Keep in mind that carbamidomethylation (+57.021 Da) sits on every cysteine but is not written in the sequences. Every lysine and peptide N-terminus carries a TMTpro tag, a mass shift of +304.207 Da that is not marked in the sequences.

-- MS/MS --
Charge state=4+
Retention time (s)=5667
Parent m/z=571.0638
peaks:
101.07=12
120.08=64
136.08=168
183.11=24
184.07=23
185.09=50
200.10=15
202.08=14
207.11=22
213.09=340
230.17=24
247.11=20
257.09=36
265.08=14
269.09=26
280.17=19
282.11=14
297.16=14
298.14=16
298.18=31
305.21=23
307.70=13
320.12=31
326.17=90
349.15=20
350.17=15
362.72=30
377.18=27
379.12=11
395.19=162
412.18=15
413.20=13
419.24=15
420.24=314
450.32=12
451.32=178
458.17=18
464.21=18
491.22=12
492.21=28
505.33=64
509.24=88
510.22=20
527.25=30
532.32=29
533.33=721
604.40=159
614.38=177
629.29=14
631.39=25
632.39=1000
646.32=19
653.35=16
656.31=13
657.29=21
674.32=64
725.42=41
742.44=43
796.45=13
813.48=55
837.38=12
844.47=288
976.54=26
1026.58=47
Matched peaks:
- 101.07: imm. Q
- 120.08: imm. F
- 136.08: imm. Y
- 184.07: int. SN-H2O
- 185.09: int. PD-CO
- 200.10: int. AQ
- 202.08: int. SN
- 213.09: int. PD
- 305.21: whole tag
- 307.70: y2^2+
- 326.17: int. PDL
- 349.15: int. SNF
- 413.20: int. PDLS
- 420.24: b1
- 451.32: y1
- 505.33: a2
- 527.25: int. PDLSN
- 533.33: b2
- 604.40: a3
- 614.38: y2
- 632.39: b3
- 674.32: int. PDLSNF
- 725.42: y3-NH3
- 742.44: y3
- 796.45: y4-NH3
- 813.48: y4
- 844.47: b5
- 976.54: y5
- 1026.58: b7-H2O
Call: DLVPDLSNFYAQYK - 99%
Mods: only the fixed ones
Chemical formula: C94[13C]14H163N19[15N]4O30
Calculated monoisotopic mass: 2280.2287 Da
Mass error: -1.2 ppm
Share of listed intensity explained: 82%
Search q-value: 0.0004
Protein's organism: Mus musculus
Observed mass: 2280.226 Da
Order not fixed by the main ion series: P4-D5, L6-F9

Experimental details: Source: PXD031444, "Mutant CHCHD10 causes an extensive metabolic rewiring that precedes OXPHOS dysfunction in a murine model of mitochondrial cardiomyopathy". In terms of species, the sample is from Mus musculus. Conditions of this sample: material: heart. The digesting enzyme was trypsin. Instrument and fragmentation method: Orbitrap Fusion Lumos, HCD.